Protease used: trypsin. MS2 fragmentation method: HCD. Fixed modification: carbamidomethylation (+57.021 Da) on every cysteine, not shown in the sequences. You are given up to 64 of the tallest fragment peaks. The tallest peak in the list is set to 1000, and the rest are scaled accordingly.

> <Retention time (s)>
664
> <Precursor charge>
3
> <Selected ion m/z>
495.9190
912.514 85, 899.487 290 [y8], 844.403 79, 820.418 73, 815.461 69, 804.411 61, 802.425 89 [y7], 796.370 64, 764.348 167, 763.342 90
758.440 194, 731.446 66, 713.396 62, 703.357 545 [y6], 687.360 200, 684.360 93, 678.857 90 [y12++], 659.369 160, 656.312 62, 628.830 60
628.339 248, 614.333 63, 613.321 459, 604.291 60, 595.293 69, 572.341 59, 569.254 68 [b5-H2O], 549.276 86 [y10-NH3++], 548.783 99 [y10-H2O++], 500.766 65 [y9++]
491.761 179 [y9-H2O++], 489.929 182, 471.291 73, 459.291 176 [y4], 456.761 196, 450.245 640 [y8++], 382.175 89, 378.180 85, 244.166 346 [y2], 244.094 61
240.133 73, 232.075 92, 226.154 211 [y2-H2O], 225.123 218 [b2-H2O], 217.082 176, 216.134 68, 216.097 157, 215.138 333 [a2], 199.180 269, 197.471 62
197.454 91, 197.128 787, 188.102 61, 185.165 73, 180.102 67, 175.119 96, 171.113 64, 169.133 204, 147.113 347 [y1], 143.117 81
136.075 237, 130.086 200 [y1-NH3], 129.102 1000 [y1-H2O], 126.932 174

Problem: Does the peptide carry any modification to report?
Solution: No.

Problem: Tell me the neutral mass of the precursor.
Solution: It comes to 1484.735 Da, via (m/z − 1.00728) × 3.

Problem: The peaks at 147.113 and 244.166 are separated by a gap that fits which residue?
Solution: Gap of 97.053 observed, consistent with residue mass 97.053 for proline (P).

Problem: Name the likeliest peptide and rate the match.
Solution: ELENTPVDESKPK, secure

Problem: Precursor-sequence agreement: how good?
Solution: theoretical_mz=495.9192; error=-0.5 ppm.

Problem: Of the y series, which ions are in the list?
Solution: y1, y2, y4, y6, y7, y8, y9 and y12.

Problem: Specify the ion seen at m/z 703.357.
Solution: Peak at m/z 703.357, assigned y6: the last 6 residues (DESKPK), charge 1+.

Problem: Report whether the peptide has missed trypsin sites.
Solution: Missed sites: 0.